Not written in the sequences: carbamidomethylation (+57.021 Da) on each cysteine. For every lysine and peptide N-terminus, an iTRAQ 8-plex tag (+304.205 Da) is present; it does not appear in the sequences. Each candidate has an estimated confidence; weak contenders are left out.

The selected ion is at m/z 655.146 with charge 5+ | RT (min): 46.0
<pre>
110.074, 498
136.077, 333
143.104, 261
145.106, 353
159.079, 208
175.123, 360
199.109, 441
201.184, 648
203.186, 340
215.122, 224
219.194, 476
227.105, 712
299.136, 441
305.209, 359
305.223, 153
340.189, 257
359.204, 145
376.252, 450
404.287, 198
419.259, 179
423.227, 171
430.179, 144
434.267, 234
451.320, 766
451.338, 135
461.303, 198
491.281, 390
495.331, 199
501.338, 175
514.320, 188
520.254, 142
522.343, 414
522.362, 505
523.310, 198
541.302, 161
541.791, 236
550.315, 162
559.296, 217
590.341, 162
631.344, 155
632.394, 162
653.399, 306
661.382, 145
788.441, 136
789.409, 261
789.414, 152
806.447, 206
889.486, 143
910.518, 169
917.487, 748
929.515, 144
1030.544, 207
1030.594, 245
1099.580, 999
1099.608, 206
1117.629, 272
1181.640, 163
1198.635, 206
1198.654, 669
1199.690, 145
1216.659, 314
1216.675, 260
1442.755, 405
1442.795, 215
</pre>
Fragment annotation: 451.320 -> y1 +K; 522.362 -> y2 +A; 653.399 -> y3 +M; 541.791 -> y7^2; 376.252 -> b1 +A; 523.310 -> b2 +F; 789.414 -> b4 +HE; 917.487 -> b5 +Q; 1030.544 -> b6 +L; 559.296 -> b7^2 +S; 1216.659 -> b8 +V; 1442.755 -> b10 +PE; 1099.580 -> b7-18; 1198.654 -> b8-18; 495.331 -> a2; 632.394 -> a3; 889.486 -> a5; 299.136 -> PSN internal; 340.189 -> PEI internal; 430.179 -> PSNM internal; 110.074 -> H immonium
Leading candidate: AFHEQLSVPEITSAVFEPSNMMAK (0.99)
Modified residues: only the fixed ones
Monoisotopic mass: 3270.6878 Da
Matched intensity: 42%
Backbone bonds with an ion: 12 of 23
Neutral mass: 3270.694 Da
Stretches of unproven order: H3-E4, P9-E10, I11-E17, P18-M21

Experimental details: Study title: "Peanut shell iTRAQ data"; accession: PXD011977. The biological material was derived from Arachis hypogaea. The sample: run type: fraction series; material: shell; extract: high-pH reversed-phase peptide fraction; itraq channels: mixed treatment conditions. Digestion: trypsin. Tandem mass spectra were obtained on TripleTOF 5600.